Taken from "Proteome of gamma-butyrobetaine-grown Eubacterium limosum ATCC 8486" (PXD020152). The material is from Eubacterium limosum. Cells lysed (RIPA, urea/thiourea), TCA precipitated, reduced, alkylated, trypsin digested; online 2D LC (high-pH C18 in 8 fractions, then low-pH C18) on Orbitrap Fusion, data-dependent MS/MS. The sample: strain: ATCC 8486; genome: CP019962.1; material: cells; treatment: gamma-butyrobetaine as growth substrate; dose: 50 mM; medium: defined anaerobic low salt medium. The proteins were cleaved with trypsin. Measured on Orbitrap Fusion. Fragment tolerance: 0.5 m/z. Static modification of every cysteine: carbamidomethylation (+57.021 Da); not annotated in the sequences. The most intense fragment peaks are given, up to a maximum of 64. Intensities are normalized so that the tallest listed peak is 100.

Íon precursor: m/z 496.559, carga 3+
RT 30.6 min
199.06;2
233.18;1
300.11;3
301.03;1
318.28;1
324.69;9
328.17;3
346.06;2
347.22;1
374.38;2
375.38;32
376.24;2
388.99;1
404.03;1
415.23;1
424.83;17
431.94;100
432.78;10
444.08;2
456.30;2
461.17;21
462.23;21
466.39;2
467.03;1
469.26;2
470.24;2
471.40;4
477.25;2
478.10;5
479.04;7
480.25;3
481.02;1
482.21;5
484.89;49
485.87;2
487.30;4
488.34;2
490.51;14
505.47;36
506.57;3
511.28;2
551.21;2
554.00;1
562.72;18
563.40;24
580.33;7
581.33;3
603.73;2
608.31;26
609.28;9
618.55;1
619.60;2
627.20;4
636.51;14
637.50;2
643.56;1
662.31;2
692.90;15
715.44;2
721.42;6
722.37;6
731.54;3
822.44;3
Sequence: ESFDFLTHCGFK [secure]
Modified residues: only the fixed ones; Intensity explained: 58%; Protein's organism: Eubacterium limosum; Neutral mass: 1486.655 Da; Stretches of unproven order: E1-S2, C9-K12
Marked peaks:
b2-H2O 199.06
y5²⁺ 324.69
b3-H2O 346.06
y6²⁺ 375.38
y10³⁺ 424.83
y7²⁺ 431.94
b4-H2O 461.17
b4 479.04
p-H2O³⁺ 490.51
y8²⁺ 505.47
y4 511.28
y9²⁺ 562.72
b5-H2O 608.31
b5-H2O iso1 609.28
y10²⁺ 636.51